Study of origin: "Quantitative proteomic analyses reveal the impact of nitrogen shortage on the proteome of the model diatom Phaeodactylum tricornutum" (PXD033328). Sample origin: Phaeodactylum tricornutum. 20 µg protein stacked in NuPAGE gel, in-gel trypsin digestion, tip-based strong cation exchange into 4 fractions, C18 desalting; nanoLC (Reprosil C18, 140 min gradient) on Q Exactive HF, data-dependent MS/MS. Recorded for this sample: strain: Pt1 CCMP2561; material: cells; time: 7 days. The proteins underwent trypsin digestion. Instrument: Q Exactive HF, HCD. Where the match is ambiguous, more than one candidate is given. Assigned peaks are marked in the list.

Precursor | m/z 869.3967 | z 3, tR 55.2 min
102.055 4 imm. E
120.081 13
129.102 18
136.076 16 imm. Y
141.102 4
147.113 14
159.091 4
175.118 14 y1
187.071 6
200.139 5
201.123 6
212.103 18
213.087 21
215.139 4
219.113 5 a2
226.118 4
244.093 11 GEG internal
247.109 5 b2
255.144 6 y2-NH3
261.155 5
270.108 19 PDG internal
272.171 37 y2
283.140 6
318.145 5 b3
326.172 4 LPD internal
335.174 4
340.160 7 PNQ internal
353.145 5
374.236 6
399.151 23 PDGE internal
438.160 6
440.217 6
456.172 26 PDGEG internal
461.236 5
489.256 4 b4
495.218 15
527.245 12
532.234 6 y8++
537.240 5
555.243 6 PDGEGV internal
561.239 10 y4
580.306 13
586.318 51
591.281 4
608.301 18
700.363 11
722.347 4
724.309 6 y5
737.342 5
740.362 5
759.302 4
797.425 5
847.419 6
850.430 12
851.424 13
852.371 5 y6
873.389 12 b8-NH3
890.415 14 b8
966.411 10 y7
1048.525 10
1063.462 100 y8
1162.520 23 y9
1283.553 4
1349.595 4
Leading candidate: M(+15.99)VAK(+43.01)AC(+57.02)GLPDGEGVVPNQYC(+57.02)EPR
Confidence: strong
Mods: oxidation on M1, carbamylation on K4, carbamidomethylation on C6 and carbamidomethylation on C20; Formula: C108H172N32O37S3; Monoisotopic mass: 2605.1723 Da; Mass error: -1.6 ppm; Protein match: Aconitate hydratase B (PHATRDRAFT_26290, B7FUR4); Neutral mass: 2605.168 Da; Residues whose order the peaks leave open: M1-V2, A5-L8, P9-V14, C20-E21